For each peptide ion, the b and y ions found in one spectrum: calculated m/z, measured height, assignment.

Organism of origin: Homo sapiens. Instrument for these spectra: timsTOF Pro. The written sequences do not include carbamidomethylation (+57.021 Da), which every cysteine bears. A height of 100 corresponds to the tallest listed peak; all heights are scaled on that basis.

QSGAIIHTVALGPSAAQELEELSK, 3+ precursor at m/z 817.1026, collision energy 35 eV
216.098   23 b(2)+, 234.145   16 y(2)+, 344.156   12 b(4)+, 347.229   14 y(3)+, 404.719   17 b(8)++, 424.224   8 y(7)++
454.253   13 b(9)++, 457.241   13 b(5)+, 476.271   7 y(4)+, 488.253   8 y(8)++, 489.772   13 b(10)++, 523.772   12 y(9)++
546.314   13 b(11)++, 559.290   9 y(10)++, 570.325   14 b(6)+, 574.825   11 b(12)++, 602.806   11 y(11)++, 605.314   25 y(5)+
623.351   10 b(13)++, 651.333   100 y(12)++, 666.867   26 b(14)++, 679.844   48 y(13)++, 702.386   15 b(15)++, 707.383   16 b(7)+
718.398   28 y(6)+, 736.386   30 y(14)++, 737.904   10 b(16)++, 771.904   17 y(15)++, 801.934   14 b(17)++, 808.431   8 b(8)+
847.441   44 y(7)+, 866.455   10 b(18)++, 907.500   8 b(9)+, 922.997   12 b(19)++, 940.492   13 y(18)++, 975.499   49 y(8)+
978.537   36 b(10)+, 987.518   11 b(20)++, 997.034   24 y(19)++, 1046.536   39 y(9)+, 1052.039   12 b(21)++, 1053.576   5 y(20)++
1089.094   11 y(21)++, 1091.621   29 b(11)+, 1108.582   14 b(22)++, 1117.573   17 y(10)+, 1117.605   14 y(22)++, 1148.642   17 b(12)+
1152.098   12 b(23)++, 1161.121   5 y(23)++, 1204.606   11 y(11)+, 1245.695   9 b(13)+, 1301.658   17 y(12)+, 1332.727   9 b(14)+
1358.680   12 y(13)+, 1471.764   3 y(14)+, 1542.801   1 y(15)+

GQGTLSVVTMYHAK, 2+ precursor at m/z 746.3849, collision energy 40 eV
355.209   31 y(3)+, 518.272   100 y(4)+, 643.341   56 b(7)+, 649.313   46 y(5)+, 750.360   98 y(6)+, 849.429   68 y(7)+
948.497   34 y(8)+, 1035.529   72 y(9)+, 1148.613   46 y(10)+, 1249.661   57 y(11)+, 1306.682   70 y(12)+

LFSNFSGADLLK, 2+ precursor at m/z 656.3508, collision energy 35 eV
260.197   50 y(2)+, 373.281   50 y(3)+, 559.345   42 y(5)+, 616.366   55 y(6)+, 703.398   100 y(7)+, 850.467   71 y(8)+
939.421   37 b(9)+, 964.510   44 y(9)+, 1051.542   64 y(10)+, 1052.505   38 b(10)+, 1198.610   30 y(11)+